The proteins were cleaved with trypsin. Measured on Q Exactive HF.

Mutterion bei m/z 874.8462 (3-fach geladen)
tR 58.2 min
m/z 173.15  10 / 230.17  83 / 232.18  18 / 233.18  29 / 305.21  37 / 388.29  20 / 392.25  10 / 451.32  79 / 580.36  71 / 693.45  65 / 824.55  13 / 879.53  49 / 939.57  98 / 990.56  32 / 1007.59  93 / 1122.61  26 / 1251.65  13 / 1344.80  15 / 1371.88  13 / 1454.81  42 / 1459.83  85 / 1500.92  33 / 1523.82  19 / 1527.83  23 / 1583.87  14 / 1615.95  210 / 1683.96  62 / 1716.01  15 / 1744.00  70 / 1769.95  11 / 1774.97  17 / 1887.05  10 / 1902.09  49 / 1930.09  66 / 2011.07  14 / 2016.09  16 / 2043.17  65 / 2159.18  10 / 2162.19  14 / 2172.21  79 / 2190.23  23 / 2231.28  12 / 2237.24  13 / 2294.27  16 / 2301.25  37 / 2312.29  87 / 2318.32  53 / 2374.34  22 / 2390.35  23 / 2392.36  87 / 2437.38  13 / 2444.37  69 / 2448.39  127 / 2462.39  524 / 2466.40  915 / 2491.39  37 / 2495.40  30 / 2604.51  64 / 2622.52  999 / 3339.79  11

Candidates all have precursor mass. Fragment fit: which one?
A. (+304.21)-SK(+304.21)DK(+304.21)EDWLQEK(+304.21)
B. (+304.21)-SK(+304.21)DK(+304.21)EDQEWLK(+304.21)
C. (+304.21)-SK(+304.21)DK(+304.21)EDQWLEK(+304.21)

Best fit: C
Matches among the b and y ions: 15 for A, 15 for B and 19 for C.

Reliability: 0.99
Assignments: 2622.52 prec; 1615.95 b6; 939.57 b3; 1007.59 y5; 2172.21 b10; 451.32 y1; 580.36 y2; 1744.00 b7; 1930.09 b8; 693.45 y3; 2043.17 b9; 1683.96 y8; 879.53 y4; 1902.09 a8; 305.21 intact tag; 1500.92 b5; 990.56 y5-NH3; 1122.61 y6; 1716.01 a7; 824.55 b2; 1251.65 y7; 1371.88 b4; 2231.28 y10; 392.25 b1